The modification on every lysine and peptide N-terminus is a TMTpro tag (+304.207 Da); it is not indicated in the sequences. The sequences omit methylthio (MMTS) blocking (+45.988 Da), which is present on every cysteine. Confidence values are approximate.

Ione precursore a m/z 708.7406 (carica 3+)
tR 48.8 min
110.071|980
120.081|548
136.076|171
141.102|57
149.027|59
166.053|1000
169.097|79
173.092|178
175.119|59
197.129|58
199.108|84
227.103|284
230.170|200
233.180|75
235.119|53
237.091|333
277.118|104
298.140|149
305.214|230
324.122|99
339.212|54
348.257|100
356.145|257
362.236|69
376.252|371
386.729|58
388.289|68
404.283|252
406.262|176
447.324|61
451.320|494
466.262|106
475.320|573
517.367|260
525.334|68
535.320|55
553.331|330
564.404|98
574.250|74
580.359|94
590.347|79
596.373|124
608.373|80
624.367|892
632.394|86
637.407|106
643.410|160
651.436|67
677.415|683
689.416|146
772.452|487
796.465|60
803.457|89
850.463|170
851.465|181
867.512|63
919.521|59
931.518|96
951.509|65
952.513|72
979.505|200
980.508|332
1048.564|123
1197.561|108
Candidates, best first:
- VLN[Deamidated]GNQQVVDTSLK	strong, 90%
Modified residues: deamidation on N3
Chemical formula: C80[13C]14H160N20[15N]4O30
Share of listed intensity explained: 15%
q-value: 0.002
Measured neutral mass: 2123.200 Da
Explained peaks: cleaved tag (305.214), b(1)+ (404.283), y(1)+ (451.320), b(2)+ (517.367), y(2)+ (564.404), b(3)+ (632.394), y(3)+ (651.436), b(4)+ (689.416), b(5)+ (803.457), y(5)+ (867.512), b(6)+ (931.518)

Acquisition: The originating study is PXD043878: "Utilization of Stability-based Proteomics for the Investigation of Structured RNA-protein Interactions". The origin of the sample is Homo sapiens. Recorded for this sample: strain: LNCaP; material: nuclear lysate. Digestion: trypsin. How were the spectra acquired? On Orbitrap Exploris 480, using HCD.